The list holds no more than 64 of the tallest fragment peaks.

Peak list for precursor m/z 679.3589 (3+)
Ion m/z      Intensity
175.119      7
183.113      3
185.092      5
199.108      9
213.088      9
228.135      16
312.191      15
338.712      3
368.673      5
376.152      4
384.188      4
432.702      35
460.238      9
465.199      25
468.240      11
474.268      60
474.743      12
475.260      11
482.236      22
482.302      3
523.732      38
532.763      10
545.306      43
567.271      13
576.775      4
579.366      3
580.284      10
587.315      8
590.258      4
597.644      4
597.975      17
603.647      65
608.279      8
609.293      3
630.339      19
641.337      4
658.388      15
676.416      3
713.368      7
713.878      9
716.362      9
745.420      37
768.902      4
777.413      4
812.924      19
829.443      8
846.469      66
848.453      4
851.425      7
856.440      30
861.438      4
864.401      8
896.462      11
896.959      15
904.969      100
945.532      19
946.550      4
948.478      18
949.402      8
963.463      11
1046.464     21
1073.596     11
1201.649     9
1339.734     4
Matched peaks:
y1 175.119
y4 474.268
y5 545.306
y6 658.388
y7 745.420
y8 846.469
y9 945.532
y10 1073.596
y11 1201.649
y14^2 777.413
y15^2 812.924
y16^2 856.440
y17^2 904.969
y17^3 603.647
y18^3 641.337
b3 228.135
b10 963.463
b10^2 482.236
y8-17 829.443
y17-17^2 896.462
int. PS 185.092
int. PT 199.108
int. PSAQ 384.188
int. PSAQSH 608.279
y17-17^2 iso1 896.959
Hits:
- GGLPSAQSHQQVTSLAPTTR - almost certain, 99%
Mods: none | Molecular formula: C85H142N28O30 | Bond coverage: 14 of 19 | Species: Homo sapiens | Neutral mass: 2035.055 Da | Residues the ladder does not order: Q7-H9, P17-T19

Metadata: Sample from Homo sapiens. Ions fragmented via HCD.